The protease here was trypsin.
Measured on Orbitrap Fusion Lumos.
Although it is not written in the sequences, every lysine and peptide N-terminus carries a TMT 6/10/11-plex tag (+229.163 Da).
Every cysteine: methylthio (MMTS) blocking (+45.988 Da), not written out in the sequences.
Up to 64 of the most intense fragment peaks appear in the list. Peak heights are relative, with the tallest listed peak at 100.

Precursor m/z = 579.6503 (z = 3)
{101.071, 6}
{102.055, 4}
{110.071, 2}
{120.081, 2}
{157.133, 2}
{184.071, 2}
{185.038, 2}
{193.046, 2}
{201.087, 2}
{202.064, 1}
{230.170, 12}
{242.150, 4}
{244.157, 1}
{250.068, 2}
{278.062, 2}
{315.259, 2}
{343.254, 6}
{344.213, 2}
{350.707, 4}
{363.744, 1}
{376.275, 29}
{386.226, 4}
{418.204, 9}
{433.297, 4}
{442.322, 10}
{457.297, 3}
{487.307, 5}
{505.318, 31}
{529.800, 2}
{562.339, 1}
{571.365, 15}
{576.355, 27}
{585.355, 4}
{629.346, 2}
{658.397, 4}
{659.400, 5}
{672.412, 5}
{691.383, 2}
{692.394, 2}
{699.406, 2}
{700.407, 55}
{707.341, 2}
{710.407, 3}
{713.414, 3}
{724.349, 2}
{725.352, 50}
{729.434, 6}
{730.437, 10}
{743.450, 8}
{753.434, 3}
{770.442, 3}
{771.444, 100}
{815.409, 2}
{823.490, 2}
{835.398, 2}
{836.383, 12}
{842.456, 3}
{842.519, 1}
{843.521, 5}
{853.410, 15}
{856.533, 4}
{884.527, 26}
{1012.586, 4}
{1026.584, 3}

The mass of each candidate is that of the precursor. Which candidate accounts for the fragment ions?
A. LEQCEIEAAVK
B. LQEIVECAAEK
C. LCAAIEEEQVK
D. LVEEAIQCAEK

Candidate D.

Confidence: firm, 99%
Peak identities:
771.444: b5
700.407: b4
725.352: y4
505.318: y2
376.275: y1
576.355: y3
884.527: b6
571.365: b3
853.410: y5
836.383: y5-17
230.170: tag ion
442.322: b2
418.204: y5-18(2+)
743.450: a5
343.254: b1
101.071: imm(Q)
487.307: y2-18
672.412: a4
102.055: imm(E)
1012.586: b7
242.150: int IQ
856.533: a6
753.434: b5-18
201.087: int EA
835.398: y5-18
278.062: int QC
315.259: a1
707.341: y4-18
250.068: int QC-28
244.157: y2-18(2+)